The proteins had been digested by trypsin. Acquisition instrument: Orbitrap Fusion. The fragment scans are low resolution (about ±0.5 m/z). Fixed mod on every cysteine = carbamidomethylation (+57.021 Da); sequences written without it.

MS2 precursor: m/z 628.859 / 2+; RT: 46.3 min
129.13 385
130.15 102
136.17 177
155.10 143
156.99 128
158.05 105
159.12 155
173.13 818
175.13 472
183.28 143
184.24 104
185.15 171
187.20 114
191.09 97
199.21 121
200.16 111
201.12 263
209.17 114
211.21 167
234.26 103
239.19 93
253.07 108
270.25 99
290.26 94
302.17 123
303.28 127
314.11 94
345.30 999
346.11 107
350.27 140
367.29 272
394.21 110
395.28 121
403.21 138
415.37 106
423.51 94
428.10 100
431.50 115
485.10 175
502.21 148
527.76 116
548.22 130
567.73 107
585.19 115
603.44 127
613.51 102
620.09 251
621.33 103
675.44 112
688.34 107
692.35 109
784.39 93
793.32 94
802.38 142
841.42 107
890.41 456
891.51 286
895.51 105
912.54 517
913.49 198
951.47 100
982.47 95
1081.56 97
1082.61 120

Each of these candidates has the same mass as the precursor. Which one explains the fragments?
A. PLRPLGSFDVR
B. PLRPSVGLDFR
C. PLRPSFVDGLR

Choice C (PLRPSFVDGLR). Matched b and y ions per candidate: 6 for A, 6 for B and 9 for C.

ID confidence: 0.99
Annotation: 175.13 (y1), 183.28 (a2), 211.21 (b2), 270.25 (y2-H2O), 345.30 (y3), 350.27 (b3-NH3), 367.29 (b3), 620.09 (p-H2O^2+), 793.32 (y7), 890.41 (y8), 891.51 (y8 13C), 895.51 (b8-NH3), 912.54 (b8), 913.49 (b8 13C), 951.47 (b9-H2O), 1082.61 (b10)